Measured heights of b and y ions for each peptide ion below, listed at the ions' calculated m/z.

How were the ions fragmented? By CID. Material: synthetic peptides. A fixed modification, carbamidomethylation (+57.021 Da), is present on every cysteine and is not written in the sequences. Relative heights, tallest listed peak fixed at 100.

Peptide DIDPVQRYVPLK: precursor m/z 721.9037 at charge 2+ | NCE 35
550.3348;100% [y9++]
1086.5579;42% [b9]
357.2496;23% [y3]
664.3903;17% [y11++]
1296.6947;5% [b11]
607.8482;4% [y10++]
1099.6622;4% [y9]
987.4894;3% [b8]
903.5411;3% [y7]
775.4825;2% [y6]
668.3250;2% [b6]
592.3090;2% [b10++]
1214.6892;2% [y10]
824.4261;1% [b7]
456.3181;1% [y4]
543.7825;1% [b9++]
619.3813;1% [y5]
260.1969;1% [y2]
1002.6095;1% [y8]
494.2484;1% [b8++]
648.8510;1% [b11++]
344.1452;1% [b3]
441.1980;1% [b4]
229.1183;1% [b2]
540.2664;1% [b5]
501.8084;1% [y8++]
452.2742;1% [y7++]
1183.6106;1% [b10]
388.2449;1% [y6++]

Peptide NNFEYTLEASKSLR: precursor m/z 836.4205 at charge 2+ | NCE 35
1167.6368;100% [y10]
1004.5735;93% [y9]
790.4418;80% [y7]
661.3992;69% [y6]
722.3776;63% [y12++]
903.5258;59% [y8]
1296.6794;55% [y11]
590.3621;40% [y5]
376.1616;29% [b3]
779.3990;25% [y13++]
1297.6060;24% [b11]
375.2350;23% [y3]
503.3300;15% [y4]
505.2041;14% [b4]
1443.7478;13% [y12]
584.3220;12% [y10++]
648.8433;9% [y11++]
1169.5110;9% [b10]
668.2675;7% [b5]
649.3066;6% [b11++]
1497.7220;6% [b13]
1011.4418;5% [b8]
288.2030;5% [y2]
882.3992;5% [b7]
1082.4789;5% [b9]
769.3151;5% [b6]
1384.6379;4% [b12]
749.3646;2% [b13++]
692.8226;2% [b12++]
452.2665;1% [y8++]
1557.7908;1% [y13]

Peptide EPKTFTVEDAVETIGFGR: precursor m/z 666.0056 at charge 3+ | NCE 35
436.2303;100% [y4]
780.8932;53% [b14++]
779.4046;43% [y7]
609.3060;37% [b11++]
379.2088;37% [y3]
650.3621;32% [y6]
882.9382;23% [b16++]
724.3512;22% [b13++]
549.3143;22% [y5]
878.4730;14% [y8]
232.1404;9% [y2]
603.3137;9% [b5]
559.7719;8% [b10++]
803.4298;8% [b7]
697.3515;7% [y13++]
885.4570;7% [y16++]
911.4489;7% [b17++]
439.7402;4% [y8++]
770.8857;4% [y14++]
1118.5364;4% [b10]
524.2533;4% [b9++]
949.5101;3% [y9]
704.3614;3% [b6]
932.4724;3% [b8]
821.4096;3% [y15++]
532.7722;3% [y10++]
390.2060;3% [y7++]
673.8273;2% [b12++]
1047.4993;2% [b9]
1217.6049;2% [b11]
933.9835;2% [y17++]
475.2587;2% [y9++]
456.2453;2% [b4]
1064.5371;2% [y10]
227.1026;1% [b2]
466.7398;1% [b8++]
325.6847;1% [y6++]
402.2185;1% [b7++]
1292.6481;1% [y12]
355.1976;1% [b3]
1193.5797;1% [y11]
275.1608;1% [y5++]
302.1605;1% [b5++]
228.6263;1% [b4++]
1346.6475;1% [b12]
352.6843;1% [b6++]
190.1080;1% [y3++]
1540.7642;1% [y14]